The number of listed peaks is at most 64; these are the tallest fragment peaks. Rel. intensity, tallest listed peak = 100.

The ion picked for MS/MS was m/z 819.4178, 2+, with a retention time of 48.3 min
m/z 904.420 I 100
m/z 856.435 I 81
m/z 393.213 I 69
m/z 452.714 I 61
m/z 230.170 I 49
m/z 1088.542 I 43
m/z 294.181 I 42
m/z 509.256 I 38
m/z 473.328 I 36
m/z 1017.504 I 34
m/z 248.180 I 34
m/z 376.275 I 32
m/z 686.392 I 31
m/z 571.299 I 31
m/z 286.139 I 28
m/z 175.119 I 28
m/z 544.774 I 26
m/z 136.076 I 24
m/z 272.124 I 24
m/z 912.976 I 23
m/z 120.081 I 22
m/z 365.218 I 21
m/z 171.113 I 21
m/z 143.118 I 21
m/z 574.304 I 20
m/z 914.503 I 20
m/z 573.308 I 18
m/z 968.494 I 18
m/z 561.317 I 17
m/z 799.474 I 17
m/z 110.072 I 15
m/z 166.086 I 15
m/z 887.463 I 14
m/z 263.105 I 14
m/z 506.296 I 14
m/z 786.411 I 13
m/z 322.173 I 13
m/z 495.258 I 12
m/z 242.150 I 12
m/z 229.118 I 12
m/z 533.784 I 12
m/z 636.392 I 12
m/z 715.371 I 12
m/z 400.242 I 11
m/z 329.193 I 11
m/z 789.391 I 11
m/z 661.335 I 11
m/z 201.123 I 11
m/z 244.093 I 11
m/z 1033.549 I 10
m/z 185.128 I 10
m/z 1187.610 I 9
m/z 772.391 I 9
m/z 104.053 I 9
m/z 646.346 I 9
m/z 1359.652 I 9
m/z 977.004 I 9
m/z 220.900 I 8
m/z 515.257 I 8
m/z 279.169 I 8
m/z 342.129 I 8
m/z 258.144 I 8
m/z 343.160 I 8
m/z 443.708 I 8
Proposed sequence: (tmt)-TNESQDIAVDGLF - 0.99
Precursor mass error: +3.9 ppm
Matched intensity: 28%
Protein: Thioredoxin reductase (trxB, A0A6P1ZID3)
Position in protein: 221-233
Taxon: Oceanidesulfovibrio marinus
Peptide ends: one end was not made by the enzyme
Peak labels: 904.420 b6, 230.170 tag ion, 1088.542 b8, 1017.504 b7, 286.139 int(AVD), 272.124 int(VDG), 120.081 immonium F, 574.304 b3, 166.086 y1, 789.391 b5, 661.335 b4, 1187.610 b9, 1359.652 b11, 279.169 y2, 343.160 int(AVDG)

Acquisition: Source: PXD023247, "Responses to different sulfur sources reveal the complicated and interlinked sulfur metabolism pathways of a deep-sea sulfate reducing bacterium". In terms of species, the sample is from Oceanidesulfovibrio marinus. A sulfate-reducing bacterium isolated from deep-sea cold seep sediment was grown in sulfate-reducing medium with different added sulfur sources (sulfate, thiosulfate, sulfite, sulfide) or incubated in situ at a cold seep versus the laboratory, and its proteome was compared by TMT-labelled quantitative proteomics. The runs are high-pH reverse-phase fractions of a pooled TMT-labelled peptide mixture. enzyme=trypsin. Acquisition details: instrument Q Exactive Plus, fragmentation HCD.